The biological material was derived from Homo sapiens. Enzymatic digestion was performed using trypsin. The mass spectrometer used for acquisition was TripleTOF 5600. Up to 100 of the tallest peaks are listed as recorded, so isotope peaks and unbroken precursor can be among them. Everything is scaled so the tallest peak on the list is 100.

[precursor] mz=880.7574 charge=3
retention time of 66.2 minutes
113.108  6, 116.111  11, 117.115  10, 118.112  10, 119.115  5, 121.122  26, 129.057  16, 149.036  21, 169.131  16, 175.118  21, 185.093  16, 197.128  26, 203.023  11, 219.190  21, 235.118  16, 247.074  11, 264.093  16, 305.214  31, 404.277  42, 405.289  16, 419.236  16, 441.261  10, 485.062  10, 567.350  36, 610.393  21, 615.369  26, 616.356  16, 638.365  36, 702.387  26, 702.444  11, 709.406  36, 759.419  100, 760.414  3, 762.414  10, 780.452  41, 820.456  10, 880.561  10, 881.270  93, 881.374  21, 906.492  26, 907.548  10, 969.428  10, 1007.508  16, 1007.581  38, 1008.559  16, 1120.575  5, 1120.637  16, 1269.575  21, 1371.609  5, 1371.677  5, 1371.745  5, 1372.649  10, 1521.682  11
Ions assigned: 175.118 = y1 +R | 419.236 = y3 +LM | 615.369 = y5 +PV | 702.387 = y6 +S | 759.419 = y7 +G | 906.492 = y8 +F | 1120.637 = y10 +LT | 404.277 = b1 +(+304.21)-V | 567.350 = b2 +Y | 709.406 = b4 +AA | 780.452 = b5 +A | 1371.609 = b10 | 610.393 = a3 | 169.131 = internal PV-CO | 185.093 = internal SP | 197.128 = internal PV | 247.074 = internal DM | 113.108 = reporter ion | 116.111 = reporter ion | 117.115 = reporter ion | 118.112 = reporter ion | 119.115 = reporter ion | 121.122 = reporter ion
Call: (+304.21)-VYAAATEDMDC(+45.99)LTFGSPVLMR
Confidence: high, 99%
Mods: an iTRAQ 8-plex tag on the N-terminus and methylthio (MMTS) blocking on C11; Elemental formula: C107[13C]7H182N27[15N]O35S4; Monoisotopic mass: 2639.2410 Da; Precursor mass error: +3.5 ppm; Matched intensity: 51%; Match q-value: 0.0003; Protein match: Flap endonuclease 1 (FEN1, P39748); Protein positions: 172-192